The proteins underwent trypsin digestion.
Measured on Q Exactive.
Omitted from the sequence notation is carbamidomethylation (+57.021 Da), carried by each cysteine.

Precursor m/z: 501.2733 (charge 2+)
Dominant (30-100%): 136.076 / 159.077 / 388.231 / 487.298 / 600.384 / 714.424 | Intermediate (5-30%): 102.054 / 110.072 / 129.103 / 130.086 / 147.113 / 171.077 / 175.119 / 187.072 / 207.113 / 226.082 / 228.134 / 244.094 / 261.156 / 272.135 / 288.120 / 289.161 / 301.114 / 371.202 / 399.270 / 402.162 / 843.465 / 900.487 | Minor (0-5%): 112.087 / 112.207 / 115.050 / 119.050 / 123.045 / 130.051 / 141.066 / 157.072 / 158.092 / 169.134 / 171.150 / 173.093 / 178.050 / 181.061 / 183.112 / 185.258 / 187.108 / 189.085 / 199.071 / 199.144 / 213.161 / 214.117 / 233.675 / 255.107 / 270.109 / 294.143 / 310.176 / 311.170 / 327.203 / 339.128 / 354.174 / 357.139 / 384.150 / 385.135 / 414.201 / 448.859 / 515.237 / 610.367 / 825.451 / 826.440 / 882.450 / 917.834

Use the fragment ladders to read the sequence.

For the precursor at m/z 501.2733 in charge state 2+, the neutral mass is 1000.532 Da.

From the C-terminus, the y series, with water plus one proton (19.018) as its origin:
y1 175.119: +156.101 = R
y2 289.161: +114.042 = N
y3 388.231: +99.070 = V
y4 487.298: +99.067 = V
y5 600.384: +113.086 = L/I
y6 714.424: +114.040 = N
y7 843.465: +129.041 = E
y8 900.487: +57.022 = G
MH+ exceeds the last y ion by 101.05, corresponding to T

b series, N-terminal end first, starting from the mass of a proton (1.007):
b2 159.077: +158.070 = a gap (could be A + S, or G + T, in either order)
b3 288.120: +129.043 = E
b4 402.162: +114.042 = N

The peptide TGENIVVNR is the match, with a theoretical mass of 1000.530 Da. Telling L from I takes more than these masses.

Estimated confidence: 99%
Matched peaks: y(4) (487.298) | y(6) (714.424) | y(3) (388.231) | b(2) (159.077) | y(5) (600.384) | y(1) (175.119) | Imm-E (102.054) | y(2)-NH3 (272.135) | internal GE (187.072) | y(7) (843.465) | b(4) (402.162) | b(3) (288.120) | internal EN (244.094) | y(2) (289.161) | internal NI (228.134) | y(8) (900.487) | internal GEN (301.114) | y(3)-NH3 (371.202) | internal EN-H2O (226.082) | internal NIV (327.203) | internal VN (214.117) | y(7)-H2O (825.451) | b(2)-H2O (141.066) | y(7)-NH3 (826.440) | b(3)-H2O (270.109) | y(1)-NH3 (158.092) | b(4)-NH3 (385.135) | b(4)-H2O (384.150) | internal IV (213.161) | internal VV-CO (171.150) | internal GENI (414.201) | internal VV (199.144) | Imm-R-NH3 (112.087)